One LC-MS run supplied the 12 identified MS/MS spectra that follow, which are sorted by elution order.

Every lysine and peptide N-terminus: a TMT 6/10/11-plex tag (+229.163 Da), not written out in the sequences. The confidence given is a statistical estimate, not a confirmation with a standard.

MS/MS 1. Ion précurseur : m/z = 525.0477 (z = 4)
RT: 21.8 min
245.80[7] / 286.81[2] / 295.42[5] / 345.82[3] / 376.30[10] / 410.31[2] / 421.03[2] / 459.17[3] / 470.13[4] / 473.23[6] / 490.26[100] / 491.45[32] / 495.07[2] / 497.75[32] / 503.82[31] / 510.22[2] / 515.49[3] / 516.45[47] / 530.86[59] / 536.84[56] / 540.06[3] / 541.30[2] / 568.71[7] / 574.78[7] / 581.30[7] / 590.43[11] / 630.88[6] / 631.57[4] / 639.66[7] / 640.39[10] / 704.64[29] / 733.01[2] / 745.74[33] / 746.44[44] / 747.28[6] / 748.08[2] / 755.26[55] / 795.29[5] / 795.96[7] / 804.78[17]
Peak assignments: 376.30 y1 +K, 490.26 y2 +N, 510.22 y7++, 459.17 b2 +ND, 590.43 b9++, 704.64 b11++ +VE, 755.26 b12++ +T, 804.78 b13++ +V, 530.86 b8-H2O++, 491.45 y2 isotope
What it could be:
  NDVLAHQATVETVNK (99%)
Chemical formula: C85[13C]8H155N23[15N]2O29
Precursor error: -0.7 ppm
Explained intensity: 47%
Protein match: Microtubule-actin cross-linking factor 1, isoforms 6/7 (MACF1, O94854)
Taxon: Homo sapiens

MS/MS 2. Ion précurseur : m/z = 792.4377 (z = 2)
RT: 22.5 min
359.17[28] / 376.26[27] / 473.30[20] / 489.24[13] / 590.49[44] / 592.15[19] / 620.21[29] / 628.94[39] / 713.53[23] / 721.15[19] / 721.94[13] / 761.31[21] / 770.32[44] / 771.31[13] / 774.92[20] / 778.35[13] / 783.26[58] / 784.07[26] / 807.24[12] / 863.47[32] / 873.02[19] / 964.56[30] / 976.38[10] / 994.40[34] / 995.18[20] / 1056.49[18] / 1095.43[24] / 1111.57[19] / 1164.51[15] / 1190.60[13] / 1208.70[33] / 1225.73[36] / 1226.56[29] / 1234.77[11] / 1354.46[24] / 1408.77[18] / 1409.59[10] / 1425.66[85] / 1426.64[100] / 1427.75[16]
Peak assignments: 376.26 y1 +K, 489.24 y2 +L, 590.49 y3 +T, 863.47 y6 +GSE, 964.56 y7 +T, 1111.57 y8 +F, 1225.73 y9 +N, 359.17 b1 +E, 473.30 b2 +N, 620.21 b3 +F, 721.15 b4 +T, 778.35 b5 +G, 994.40 b7 +SE, 1095.43 b8 +T, 1208.70 b9 +L, 761.31 b5-NH3, 976.38 b7-H2O, 1190.60 b9-H2O, 592.15 a3, 783.26 precursor-H2O++, 1226.56 y9 isotope
What it could be:
  ENFTGSETLK (99%)
Chemical formula: C64[13C]8H116N14[15N]2O23
Precursor error: +0.0 ppm
Explained intensity: 51%

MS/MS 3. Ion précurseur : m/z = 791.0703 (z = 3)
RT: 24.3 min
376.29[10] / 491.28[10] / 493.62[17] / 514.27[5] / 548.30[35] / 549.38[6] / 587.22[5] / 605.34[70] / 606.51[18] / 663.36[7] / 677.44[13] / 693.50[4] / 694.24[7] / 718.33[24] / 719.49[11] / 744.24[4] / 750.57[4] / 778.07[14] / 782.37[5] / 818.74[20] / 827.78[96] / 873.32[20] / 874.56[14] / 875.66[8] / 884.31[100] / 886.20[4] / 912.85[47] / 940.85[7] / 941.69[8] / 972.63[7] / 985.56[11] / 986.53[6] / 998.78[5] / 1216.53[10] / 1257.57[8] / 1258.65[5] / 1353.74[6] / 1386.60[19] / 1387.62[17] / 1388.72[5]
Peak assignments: 376.29 y1 +K, 491.28 y2 +D, 548.30 y3 +G, 605.34 y4 +G, 718.33 y5 +L, 985.56 y8 +PAV, 493.62 y8++, 744.24 b4, 873.32 b5 +E, 1257.57 b9, 1386.60 b10 +E, 694.24 b10++, 778.07 b12++ +PA, 827.78 b13++ +V, 884.31 b14++ +L, 912.85 b15++ +G, 940.85 b16++ +G, 587.22 y4-H2O, 549.38 y3 isotope, 606.51 y4 isotope, 719.49 y5 isotope, 986.53 y8 isotope, 1258.65 b9 isotope, 1387.62 b10 isotope
What it could be:
  QEEQEPTGEEPAVLGGDK (99%)
Chemical formula: C95[13C]8H165N23[15N]2O38
Precursor error: -2.8 ppm
Explained intensity: 82%
Protein match: DNA oxidative demethylase ALKBH2 (ALKBH2, Q6NS38)
Taxon: Homo sapiens

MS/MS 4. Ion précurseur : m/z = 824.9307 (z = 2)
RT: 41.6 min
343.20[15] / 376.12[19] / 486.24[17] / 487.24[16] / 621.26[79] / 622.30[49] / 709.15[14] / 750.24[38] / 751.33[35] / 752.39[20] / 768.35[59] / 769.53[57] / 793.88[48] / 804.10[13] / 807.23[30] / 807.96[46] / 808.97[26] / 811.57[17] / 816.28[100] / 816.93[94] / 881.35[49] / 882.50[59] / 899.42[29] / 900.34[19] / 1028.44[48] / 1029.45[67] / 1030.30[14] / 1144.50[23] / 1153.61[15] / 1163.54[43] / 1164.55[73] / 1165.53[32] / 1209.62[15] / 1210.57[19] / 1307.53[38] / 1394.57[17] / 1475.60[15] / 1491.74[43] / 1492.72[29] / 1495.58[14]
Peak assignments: 487.24 y4, 768.35 y7 +PPS, 899.42 y8 +M, 1028.44 y9 +E, 343.20 b1 +L, 621.26 b3 +YD, 750.24 b4 +E, 881.35 b5 +M, 1144.50 b8-H2O, 816.28 precursor-H2O++, 900.34 y8 isotope
What it could be:
  LYDEMPPSALQR (90%)
Chemical formula: C70[13C]4H118N17[15N]O22S
Precursor error: -1.5 ppm
Explained intensity: 33%
Protein match: Plakophilin-3 (PKP3, Q9Y446)
Taxon: Homo sapiens

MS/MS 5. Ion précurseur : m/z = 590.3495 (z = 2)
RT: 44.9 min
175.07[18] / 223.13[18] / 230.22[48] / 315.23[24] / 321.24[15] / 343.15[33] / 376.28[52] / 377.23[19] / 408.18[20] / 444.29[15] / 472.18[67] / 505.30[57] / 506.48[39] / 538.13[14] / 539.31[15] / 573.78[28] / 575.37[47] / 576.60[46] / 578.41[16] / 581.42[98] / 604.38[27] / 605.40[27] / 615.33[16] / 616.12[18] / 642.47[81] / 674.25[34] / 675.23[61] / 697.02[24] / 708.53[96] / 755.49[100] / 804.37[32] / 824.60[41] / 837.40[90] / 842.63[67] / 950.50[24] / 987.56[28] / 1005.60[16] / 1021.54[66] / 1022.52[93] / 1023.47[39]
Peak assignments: 175.07 y1 +R, 538.13 y4 +ISY, 708.53 y6 +GL, 837.40 y7 +E, 343.15 b1 +I, 472.18 b2 +E, 642.47 b4 +GL, 755.49 b5 +I, 842.63 b6 +S, 1005.60 b7 +Y, 321.24 y2-NH3, 408.18 y3-NH3, 824.60 b6-H2O, 987.56 b7-H2O, 315.23 a1, 444.29 a2, 581.42 precursor-H2O++
What it could be:
  IEGLISYR (99%)
Chemical formula: C51[13C]4H91N12[15N]O15
Precursor error: -1.5 ppm
Explained intensity: 49%
Protein match: Proton-coupled zinc antiporter SLC30A5 (SLC30A5, Q8TAD4)
Taxon: Homo sapiens

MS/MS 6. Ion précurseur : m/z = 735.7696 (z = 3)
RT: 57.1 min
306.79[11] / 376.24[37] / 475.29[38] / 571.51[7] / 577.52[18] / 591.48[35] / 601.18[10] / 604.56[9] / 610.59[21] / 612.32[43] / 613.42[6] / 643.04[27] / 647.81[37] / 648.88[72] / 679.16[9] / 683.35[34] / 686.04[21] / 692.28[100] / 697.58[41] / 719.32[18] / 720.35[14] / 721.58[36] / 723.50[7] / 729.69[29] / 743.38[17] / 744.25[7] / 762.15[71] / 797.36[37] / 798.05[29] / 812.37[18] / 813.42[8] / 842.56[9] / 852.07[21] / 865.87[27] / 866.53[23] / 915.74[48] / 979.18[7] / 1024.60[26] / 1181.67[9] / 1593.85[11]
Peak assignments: 376.24 y1 +K, 475.29 y2 +V, 612.32 y3 +H, 306.79 y3++, 683.35 y4 +A, 812.37 y5 +E, 1024.60 y7 +LV, 577.52 y8++ +E, 743.38 b4, 842.56 b5 +V, 1181.67 b8 +PLE, 591.48 b8++, 647.81 b9++ +L, 697.58 b10++ +V, 762.15 b11++ +E, 1593.85 b12 +A, 797.36 b12++, 865.87 b13++ +H, 915.74 b14++ +V, 610.59 b14+++, 852.07 y13-H2O++, 729.69 precursor-H2O+++, 613.42 y3 isotope, 744.25 b4 isotope, 813.42 y5 isotope
What it could be:
  VREEVPLELVEAHVK (99%)
Chemical formula: C94[13C]8H171N23[15N]2O28
Precursor error: -2.9 ppm
Explained intensity: 63%
Protein match: SWI/SNF complex subunit SMARCC1 (SMARCC1, Q92922)
Taxon: Homo sapiens

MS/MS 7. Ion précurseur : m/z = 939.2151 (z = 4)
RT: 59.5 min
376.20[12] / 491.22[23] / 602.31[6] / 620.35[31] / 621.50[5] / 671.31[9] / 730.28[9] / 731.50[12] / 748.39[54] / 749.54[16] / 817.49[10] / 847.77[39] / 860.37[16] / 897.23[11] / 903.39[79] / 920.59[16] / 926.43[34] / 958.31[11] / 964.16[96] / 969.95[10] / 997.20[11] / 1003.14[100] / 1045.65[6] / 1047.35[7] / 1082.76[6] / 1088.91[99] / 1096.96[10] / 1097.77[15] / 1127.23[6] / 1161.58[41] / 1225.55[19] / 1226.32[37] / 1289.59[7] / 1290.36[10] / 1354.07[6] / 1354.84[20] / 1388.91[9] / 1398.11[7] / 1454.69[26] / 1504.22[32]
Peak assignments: 376.20 y1 +K, 491.22 y2 +D, 620.35 y3 +E, 748.39 y4 +Q, 1047.35 y7 +SLV, 964.16 y14++, 671.31 b10++, 1454.69 b11 +L, 1096.96 b17++, 1225.55 b19++ +QE, 1289.59 b20++ +Q, 1398.11 b22++ +ES, 1504.22 b24++ +LV, 602.31 y3-H2O, 730.28 y4-H2O, 1388.91 b22-H2O++ or b22-NH3++, 621.50 y3 isotope, 749.54 y4 isotope
What it could be:
  DEALEQNIQALEENHQTQEQESLVQEDK (90%)
Chemical formula: C151[13C]8H255N41[15N]2O61
Precursor error: -1.9 ppm
Explained intensity: 39%
Protein match: Microtubule-associated protein 1A (MAP1A, P78559)
Taxon: Homo sapiens

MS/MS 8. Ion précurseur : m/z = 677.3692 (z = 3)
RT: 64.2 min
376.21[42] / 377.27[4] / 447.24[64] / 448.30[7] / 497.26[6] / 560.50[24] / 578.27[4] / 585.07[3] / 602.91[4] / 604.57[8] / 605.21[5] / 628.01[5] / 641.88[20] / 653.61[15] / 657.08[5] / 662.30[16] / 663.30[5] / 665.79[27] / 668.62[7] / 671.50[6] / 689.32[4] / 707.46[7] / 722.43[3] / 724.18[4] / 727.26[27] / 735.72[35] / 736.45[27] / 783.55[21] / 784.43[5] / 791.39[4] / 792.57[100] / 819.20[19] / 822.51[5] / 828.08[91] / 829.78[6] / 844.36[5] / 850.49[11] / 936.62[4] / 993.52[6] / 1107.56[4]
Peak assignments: 376.21 y1 +K, 447.24 y2 +A, 560.50 y3 +L, 707.46 y4 +F, 822.51 y5 +D, 578.27 b3 +NFS, 993.52 b7, 497.26 b7++, 1107.56 b8 +N, 735.72 b11++ +TDF, 792.57 b12++ +L, 828.08 b13++ +A, 653.61 b10-H2O++, 783.55 b12-H2O++, 819.20 b13-H2O++, 662.30 b10++ or b4-NH3, 727.26 y11++ or b11-H2O++, 671.50 precursor-H2O+++, 377.27 y1 isotope, 448.30 y2 isotope
What it could be:
  NFSTSNLNTDFLAK (99%)
Chemical formula: C85[13C]8H146N20[15N]2O28
Precursor error: -1.4 ppm
Explained intensity: 76%
Protein match: Mdm2-binding protein (MTBP, Q96DY7)
Taxon: Homo sapiens

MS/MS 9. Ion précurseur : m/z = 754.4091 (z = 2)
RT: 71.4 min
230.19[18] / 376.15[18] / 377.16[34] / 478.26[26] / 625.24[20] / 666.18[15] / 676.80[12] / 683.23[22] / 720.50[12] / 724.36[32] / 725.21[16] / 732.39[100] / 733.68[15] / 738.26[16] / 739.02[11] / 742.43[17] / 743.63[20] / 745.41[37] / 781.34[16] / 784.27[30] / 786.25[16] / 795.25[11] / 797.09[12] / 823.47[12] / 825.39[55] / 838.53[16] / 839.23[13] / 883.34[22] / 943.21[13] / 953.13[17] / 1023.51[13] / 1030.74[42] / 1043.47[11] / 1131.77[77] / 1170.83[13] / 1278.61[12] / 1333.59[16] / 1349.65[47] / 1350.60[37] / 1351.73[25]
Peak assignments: 683.23 y5, 784.27 y6 +T, 883.34 y7 +V, 377.16 b1 +F, 478.26 b2 +T, 625.24 b3 +F, 724.36 b4 +V, 825.39 b5 +T, 1023.51 b7 +PT, 1333.59 b9 +FY, 666.18 y5-NH3, 745.41 precursor-H2O++, 725.21 b4 isotope
What it could be:
  FTFVTPTFYR (99%)
Chemical formula: C72[13C]4H107N14[15N]O17
Precursor error: -2.5 ppm
Explained intensity: 35%
Protein match: Plexin-A1 (PLXNA1, Q9UIW2)
Taxon: Homo sapiens

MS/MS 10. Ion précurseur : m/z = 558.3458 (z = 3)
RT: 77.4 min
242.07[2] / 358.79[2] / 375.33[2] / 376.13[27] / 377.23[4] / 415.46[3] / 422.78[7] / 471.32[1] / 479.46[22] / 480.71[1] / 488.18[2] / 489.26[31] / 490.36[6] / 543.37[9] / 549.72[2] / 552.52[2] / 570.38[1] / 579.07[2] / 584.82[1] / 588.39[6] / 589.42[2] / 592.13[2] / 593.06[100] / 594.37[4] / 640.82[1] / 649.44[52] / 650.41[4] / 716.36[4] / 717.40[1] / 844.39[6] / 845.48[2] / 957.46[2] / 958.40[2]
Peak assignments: 376.13 y1 +K, 489.26 y2 +L, 588.39 y3 +V, 716.36 y4 +Q, 415.46 y5++ +L, 844.39 b6, 422.78 b6++, 957.46 b7 +L, 479.46 b7++, 543.37 b8++ +Q, 593.06 b9++ +V, 649.44 b10++ +L, 377.23 y1 isotope, 490.36 y2 isotope, 589.42 y3 isotope, 717.40 y4 isotope, 845.48 b6 isotope, 958.40 b7 isotope
What it could be:
  ETAEALLQVLK (99%)
Chemical formula: C70[13C]8H135N15[15N]2O22
Precursor error: -1.3 ppm
Explained intensity: 91%
Protein match: Methylenetetrahydrofolate reductase (NADPH) (MTHFR, P42898)
Taxon: Homo sapiens

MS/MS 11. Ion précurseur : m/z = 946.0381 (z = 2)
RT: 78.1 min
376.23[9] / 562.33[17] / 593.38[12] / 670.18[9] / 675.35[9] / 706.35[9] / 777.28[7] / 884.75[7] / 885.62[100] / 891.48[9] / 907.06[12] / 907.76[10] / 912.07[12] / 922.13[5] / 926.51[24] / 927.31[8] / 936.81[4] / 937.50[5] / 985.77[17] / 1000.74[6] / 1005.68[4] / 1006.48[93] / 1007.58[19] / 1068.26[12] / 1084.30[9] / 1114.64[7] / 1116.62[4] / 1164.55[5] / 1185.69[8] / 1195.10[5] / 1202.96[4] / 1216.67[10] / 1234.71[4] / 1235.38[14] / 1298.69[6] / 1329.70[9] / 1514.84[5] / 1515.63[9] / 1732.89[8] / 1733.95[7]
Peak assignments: 376.23 y1 +K, 562.33 y2 +W, 675.35 y3 +L, 885.62 y5 +PI, 1000.74 y6 +D, 1114.64 y7 +N, 1185.69 y8 +A, 1298.69 y9 +L, 1514.84 y11 +SE, 593.38 b3 +FSE, 706.35 b4 +L, 777.28 b5 +A, 891.48 b6 +N, 1006.48 b7 +D, 1216.67 b9 +PI, 1329.70 b10 +L, 1007.58 b7 isotope
What it could be:
  FSELANDPILWK (99%)
Chemical formula: C84[13C]8H141N17[15N]2O23
Precursor error: -2.1 ppm
Explained intensity: 63%
Protein match: F-box only protein 11 (FBXO11, Q86XK2)
Taxon: Homo sapiens

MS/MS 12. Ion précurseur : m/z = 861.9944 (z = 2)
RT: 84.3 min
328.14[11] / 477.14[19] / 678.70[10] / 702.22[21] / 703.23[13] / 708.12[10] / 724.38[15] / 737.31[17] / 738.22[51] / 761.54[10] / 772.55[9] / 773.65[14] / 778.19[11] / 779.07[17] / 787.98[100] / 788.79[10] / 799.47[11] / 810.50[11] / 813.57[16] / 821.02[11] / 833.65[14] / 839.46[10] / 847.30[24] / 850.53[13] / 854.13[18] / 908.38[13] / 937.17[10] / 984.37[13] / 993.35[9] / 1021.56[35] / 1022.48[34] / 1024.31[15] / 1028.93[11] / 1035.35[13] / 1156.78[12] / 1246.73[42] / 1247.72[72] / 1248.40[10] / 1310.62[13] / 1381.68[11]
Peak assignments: 477.14 y4, 702.22 y6 +PQ, 737.31 b5, 850.53 b6 +L, 1021.56 b8 +GN, 1246.73 b10 +PQ
What it could be:
  LAPLLLGNPQPMVM (90%)
Chemical formula: C76[13C]4H136N17[15N]O19S2
Precursor error: -1.9 ppm
Explained intensity: 19%
Protein match: Anaphase-promoting complex subunit 1 (ANAPC1, Q9H1A4)
Taxon: Homo sapiens

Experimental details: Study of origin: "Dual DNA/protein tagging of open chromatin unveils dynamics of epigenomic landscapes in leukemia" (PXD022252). Organism: Homo sapiens. The sample: material: nuclear lysate; extract: streptavidin enrichment of biotin-tagged chromatin proteins. Enzyme: trypsin. Fragment spectra were generated by CID and measured on LTQ Orbitrap. MS2 resolution: low (0.5 m/z tolerance).